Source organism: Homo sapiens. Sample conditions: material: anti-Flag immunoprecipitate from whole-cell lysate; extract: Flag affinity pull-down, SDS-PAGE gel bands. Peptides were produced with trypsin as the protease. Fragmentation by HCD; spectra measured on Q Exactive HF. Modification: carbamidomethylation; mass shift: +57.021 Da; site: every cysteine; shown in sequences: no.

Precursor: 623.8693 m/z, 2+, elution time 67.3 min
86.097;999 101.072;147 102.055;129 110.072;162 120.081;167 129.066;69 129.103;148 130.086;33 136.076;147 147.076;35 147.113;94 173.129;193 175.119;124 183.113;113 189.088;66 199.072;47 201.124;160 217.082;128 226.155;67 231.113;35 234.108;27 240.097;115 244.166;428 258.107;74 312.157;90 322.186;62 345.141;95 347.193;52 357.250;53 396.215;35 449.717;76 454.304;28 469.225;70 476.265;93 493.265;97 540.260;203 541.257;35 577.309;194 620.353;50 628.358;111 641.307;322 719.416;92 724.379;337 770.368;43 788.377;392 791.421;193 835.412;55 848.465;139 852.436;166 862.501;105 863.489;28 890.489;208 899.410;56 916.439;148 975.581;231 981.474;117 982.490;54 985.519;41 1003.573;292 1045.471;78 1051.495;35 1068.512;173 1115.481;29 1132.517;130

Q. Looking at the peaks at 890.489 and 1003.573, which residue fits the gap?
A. The gap amounts to 113.084; the matching residue is leucine or isoleucine (L/I) at residue mass 113.084.

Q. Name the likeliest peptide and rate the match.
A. RQFPVYVLPK (confidence 0.99)

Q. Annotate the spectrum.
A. {"y1": 147.113, "y2": 244.166, "y3": 357.250, "b5": 628.358, "b6": 791.421, "b6++": 396.215, "b7": 890.489, "b8": 1003.573, "y1-H2O": 129.103, "y1-NH3": 130.086, "y2-H2O": 226.155, "a8": 975.581, "Imm-L/I": 86.097, "Imm-Q": 101.072, "Imm-F": 120.081, "Imm-Y": 136.076}

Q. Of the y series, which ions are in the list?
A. y1, y2 and y3.

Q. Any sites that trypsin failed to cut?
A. Missed after R1; count 1.

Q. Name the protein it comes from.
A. Little elongation complex subunit 2 (ICE2, Q659A1), residues 765 to 774.

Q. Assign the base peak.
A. The annotation at m/z 86.097 is Imm-L/I, which stands for the immonium ion of leucine or isoleucine.